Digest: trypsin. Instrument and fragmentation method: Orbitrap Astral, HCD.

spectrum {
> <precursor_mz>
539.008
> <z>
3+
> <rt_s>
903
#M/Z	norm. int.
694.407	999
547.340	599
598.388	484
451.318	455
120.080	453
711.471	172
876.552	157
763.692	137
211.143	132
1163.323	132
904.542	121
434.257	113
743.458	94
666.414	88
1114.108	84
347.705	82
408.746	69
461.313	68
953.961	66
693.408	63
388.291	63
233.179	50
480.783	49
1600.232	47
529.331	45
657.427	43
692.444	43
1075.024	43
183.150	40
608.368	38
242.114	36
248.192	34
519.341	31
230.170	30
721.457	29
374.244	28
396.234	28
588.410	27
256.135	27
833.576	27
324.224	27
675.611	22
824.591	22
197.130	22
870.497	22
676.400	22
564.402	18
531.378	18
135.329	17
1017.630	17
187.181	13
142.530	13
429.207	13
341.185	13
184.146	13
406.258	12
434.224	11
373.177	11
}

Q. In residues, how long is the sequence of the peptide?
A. The peptide has 8 residues.

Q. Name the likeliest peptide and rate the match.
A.
1. [TMTpro]-ELFPLLFK[TMTpro], confident, 99%

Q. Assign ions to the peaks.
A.
F immonium: 120.080
internal-PL-CO: 183.150
internal-PL: 211.143
internal-LLF: 374.244
a1: 406.258
b1: 434.257
y1: 451.318
y5 2+: 461.313
a2: 519.341
b2-H2O: 529.331
b2: 547.340
y2: 598.388
a3: 666.414
b3-H2O: 676.400
b3: 694.407
y3: 711.471
a5: 876.552
b5: 904.542
b6: 1017.630

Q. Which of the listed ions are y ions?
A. y1, y2, y3 and y5.

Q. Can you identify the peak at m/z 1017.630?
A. The ion at m/z 1017.630 is b6, corresponding to the first 6 residues (ELFPLL), charge 1+.

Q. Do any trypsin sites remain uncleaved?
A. None were missed.

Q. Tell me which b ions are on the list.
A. b1, b2, b3, b5 and b6.